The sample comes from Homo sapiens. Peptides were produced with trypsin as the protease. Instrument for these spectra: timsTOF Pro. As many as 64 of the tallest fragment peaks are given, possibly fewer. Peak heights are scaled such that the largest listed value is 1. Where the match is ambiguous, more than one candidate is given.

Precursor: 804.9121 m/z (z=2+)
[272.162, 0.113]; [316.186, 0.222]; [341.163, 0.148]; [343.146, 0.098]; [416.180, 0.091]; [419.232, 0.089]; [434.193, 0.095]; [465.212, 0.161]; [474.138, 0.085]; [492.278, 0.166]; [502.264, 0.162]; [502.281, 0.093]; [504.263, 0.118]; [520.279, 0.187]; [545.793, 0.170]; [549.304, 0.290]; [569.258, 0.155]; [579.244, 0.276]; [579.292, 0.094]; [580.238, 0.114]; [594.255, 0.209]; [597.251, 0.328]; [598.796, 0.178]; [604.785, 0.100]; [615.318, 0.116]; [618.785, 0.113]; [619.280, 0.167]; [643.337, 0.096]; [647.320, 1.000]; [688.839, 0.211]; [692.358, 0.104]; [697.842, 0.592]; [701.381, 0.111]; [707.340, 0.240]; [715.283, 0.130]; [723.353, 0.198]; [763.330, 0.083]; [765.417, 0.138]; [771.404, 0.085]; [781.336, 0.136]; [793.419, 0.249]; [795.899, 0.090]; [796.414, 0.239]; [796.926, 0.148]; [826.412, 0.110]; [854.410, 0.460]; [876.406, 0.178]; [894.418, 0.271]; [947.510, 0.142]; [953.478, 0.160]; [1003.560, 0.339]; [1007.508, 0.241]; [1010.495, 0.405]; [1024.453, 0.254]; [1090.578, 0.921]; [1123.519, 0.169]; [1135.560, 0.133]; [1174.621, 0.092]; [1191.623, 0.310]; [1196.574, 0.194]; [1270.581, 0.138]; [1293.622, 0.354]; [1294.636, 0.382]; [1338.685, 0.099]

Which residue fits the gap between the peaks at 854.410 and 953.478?
That is a gap of 99.068, so it matches valine (V) (residue mass 99.068).

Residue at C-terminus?
K = lysine.

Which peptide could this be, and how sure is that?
{"TLTPWGVFLENM[Oxidation]GK": "very high"}

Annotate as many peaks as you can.
ion	m/z
b3	316.186
PWG internal	341.163
y4	465.212
y5	594.255
y10++	598.796
y11-CH4SO++	615.318
y6-CH4SO	643.337
y11++	647.320
y12-H2O++	688.839
y12++	697.842
y6	707.340
prec-H2O++	795.899
y7	854.410
y8	953.478
y9	1010.495
y10	1196.574
y11	1293.622
y11 iso1	1294.636
Further peaks fit a co-eluting peptide: TGLFTPDLAFEATVK/2 at m/z 805.43, with b3 272.162, b4 419.232, b5 520.279, y7 765.417, y10 1090.578, y11 1191.623, y12 1338.685